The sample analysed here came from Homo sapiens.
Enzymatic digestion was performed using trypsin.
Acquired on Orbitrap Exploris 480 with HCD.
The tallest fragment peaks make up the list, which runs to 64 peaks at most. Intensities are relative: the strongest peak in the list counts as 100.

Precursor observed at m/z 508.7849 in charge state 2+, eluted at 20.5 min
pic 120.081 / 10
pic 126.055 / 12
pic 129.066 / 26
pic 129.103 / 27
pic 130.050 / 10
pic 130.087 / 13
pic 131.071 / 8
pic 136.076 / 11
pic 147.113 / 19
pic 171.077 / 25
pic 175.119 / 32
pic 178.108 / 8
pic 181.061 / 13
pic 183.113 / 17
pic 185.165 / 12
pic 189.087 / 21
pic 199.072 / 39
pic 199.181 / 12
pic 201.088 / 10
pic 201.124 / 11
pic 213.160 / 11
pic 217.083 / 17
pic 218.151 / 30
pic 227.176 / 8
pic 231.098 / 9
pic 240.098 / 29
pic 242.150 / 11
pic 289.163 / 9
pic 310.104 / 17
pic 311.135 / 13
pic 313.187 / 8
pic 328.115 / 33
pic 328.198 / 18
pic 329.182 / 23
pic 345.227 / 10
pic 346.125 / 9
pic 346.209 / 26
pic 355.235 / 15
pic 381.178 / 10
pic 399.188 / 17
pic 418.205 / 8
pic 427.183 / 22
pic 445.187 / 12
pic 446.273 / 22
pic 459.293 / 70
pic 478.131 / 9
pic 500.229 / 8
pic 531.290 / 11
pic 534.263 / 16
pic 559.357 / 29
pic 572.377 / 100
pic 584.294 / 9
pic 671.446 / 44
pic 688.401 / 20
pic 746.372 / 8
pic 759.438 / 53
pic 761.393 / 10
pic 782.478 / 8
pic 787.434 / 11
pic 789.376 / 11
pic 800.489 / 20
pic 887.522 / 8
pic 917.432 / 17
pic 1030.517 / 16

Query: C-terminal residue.
K (lysine).

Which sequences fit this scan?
{"ESEVLLQAK": "99%"}

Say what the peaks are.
{"147.113": "y1 +K", "218.151": "y2 +A", "346.209": "y3 +Q", "459.293": "y4 +L", "572.377": "y5 +L", "671.446": "y6 +V", "800.489": "y7 +E", "887.522": "y8 +S", "217.083": "b2 +ES", "346.125": "b3 +E", "129.103": "y1-H2O", "130.087": "y1-NH3", "201.124": "y2-NH3", "328.198": "y3-H2O", "329.182": "y3-NH3", "782.478": "y7-H2O", "199.072": "b2-H2O", "328.115": "b3-H2O", "427.183": "b4-H2O", "189.087": "a2", "185.165": "internal VL-CO", "199.181": "internal LL-CO", "213.160": "internal VL", "227.176": "internal LL", "242.150": "internal LQ", "313.187": "internal LQA", "355.235": "internal LLQ"}
Looks chimeric with: EQAELTGLR [z=2] - y1 175.119, y3 345.227, y4 446.273, y5 559.357, y6 688.401, y7 759.438